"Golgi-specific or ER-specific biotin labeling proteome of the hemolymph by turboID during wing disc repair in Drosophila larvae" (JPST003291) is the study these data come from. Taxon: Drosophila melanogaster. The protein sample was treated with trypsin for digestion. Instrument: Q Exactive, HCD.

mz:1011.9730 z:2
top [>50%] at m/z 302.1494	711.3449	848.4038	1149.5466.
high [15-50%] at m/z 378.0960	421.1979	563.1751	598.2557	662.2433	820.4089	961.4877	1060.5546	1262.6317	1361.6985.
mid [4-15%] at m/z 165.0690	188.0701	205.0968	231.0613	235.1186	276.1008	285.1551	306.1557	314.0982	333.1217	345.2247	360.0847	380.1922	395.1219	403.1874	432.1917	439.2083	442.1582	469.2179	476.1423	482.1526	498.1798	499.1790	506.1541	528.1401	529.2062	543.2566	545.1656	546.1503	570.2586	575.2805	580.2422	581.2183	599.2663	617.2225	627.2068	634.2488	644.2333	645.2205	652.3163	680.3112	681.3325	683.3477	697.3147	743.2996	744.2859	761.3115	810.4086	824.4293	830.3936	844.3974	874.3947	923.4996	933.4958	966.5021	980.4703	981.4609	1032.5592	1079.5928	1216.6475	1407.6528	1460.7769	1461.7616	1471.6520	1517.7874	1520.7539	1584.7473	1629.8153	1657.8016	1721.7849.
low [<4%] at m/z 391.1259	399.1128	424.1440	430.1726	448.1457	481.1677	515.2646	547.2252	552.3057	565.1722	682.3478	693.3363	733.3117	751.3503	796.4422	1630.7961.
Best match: DDM(ox)QGVVLPAHYEIHPW (almost certain, 99%)
Mods: oxidation on M3; Chemical formula: C92H131N23O27S; Calculated mass: 2021.9305 Da; Explained intensity: 61%; Bond coverage: 14 of 16; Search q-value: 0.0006; Protein's organism: Drosophila melanogaster; Observed mass: 2021.931 Da; Specificity: one end was not made by the enzyme
Fragment ions: y1 at 205.0968, b2 at 231.0613, internal HP at 235.1186, internal M(ox)Q at 276.1008, internal QGV at 285.1551, y2 at 302.1494, internal PAH at 306.1557, b3-CH4SO at 314.0982, internal M(ox)QG at 333.1217, b3-H2O at 360.0847, b3 at 378.0960, internal EIH at 380.1922, internal DM(ox)Q at 391.1259, y3-H2O at 421.1979, internal HYE at 430.1726, internal M(ox)QGV at 432.1917, y3 at 439.2083, b4-CH4SO at 442.1582, internal DM(ox)QG at 448.1457, internal PAHY at 469.2179, b5-CH4SO at 499.1790, b4 at 506.1541, internal HYEI at 543.2566, b5-H2O at 545.1656, b5-NH3 at 546.1503, b5 at 563.1751, y9++ at 575.2805, a6 at 634.2488, b6-H2O at 644.2333, b6-NH3 at 645.2205, b6 at 662.2433, y5 at 681.3325, b7-CH4SO at 697.3147, internal PAHYEI at 711.3449, b7-H2O at 743.2996, b7-NH3 at 744.2859, b7 at 761.3115, y6 at 844.3974, b8 at 874.3947, y7 at 981.4609, y9 at 1149.5466, y10 at 1262.6317, y11 at 1361.6985, b13-CH4SO at 1407.6528, y12 at 1460.7769, b13 at 1471.6520, y13 at 1517.7874, b14 at 1584.7473, b15-CH4SO at 1657.8016, b15 at 1721.7849